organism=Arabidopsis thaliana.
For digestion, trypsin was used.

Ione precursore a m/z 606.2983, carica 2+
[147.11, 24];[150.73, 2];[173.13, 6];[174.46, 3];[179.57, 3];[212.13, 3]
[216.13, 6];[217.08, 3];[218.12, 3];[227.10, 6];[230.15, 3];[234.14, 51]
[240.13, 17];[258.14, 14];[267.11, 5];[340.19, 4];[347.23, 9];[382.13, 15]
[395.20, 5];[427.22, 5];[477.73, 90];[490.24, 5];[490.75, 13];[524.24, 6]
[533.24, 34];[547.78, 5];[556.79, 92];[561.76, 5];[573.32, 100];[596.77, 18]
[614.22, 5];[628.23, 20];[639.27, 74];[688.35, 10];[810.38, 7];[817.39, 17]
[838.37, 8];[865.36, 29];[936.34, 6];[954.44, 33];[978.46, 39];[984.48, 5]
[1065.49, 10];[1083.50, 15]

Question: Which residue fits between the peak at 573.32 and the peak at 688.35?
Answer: The residue matching the gap of 115.03 is aspartate (D), residue mass 115.03.

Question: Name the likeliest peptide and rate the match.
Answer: KEHEDPEISK, probability 99%

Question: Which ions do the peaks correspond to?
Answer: y(1) 147.11, y(2)-H2O 216.13, internal PE 227.10, a(2) 230.15, y(2) 234.14, b(2)-H2O 240.13, b(2) 258.14, internal EH 267.11, internal PEI 340.19, y(3) 347.23, internal HED 382.13, b(3) 395.20, internal PEIS 427.22, y(8)²⁺ 477.73, b(4) 524.24, b(9)²⁺ 533.24, y(5) 573.32, b(5) 639.27, y(6) 688.35, y(7) 817.39, b(7) 865.36, y(8) 954.44, b(8) 978.46, b(9) 1065.49, y(9) 1083.50

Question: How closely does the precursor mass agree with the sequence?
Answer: Calculated m/z: 606.2988; error: -0.8 ppm.

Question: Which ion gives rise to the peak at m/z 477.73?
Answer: m/z 477.73 is assigned as y(8)²⁺, that is, the last 8 residues (HEDPEISK), charge 2+.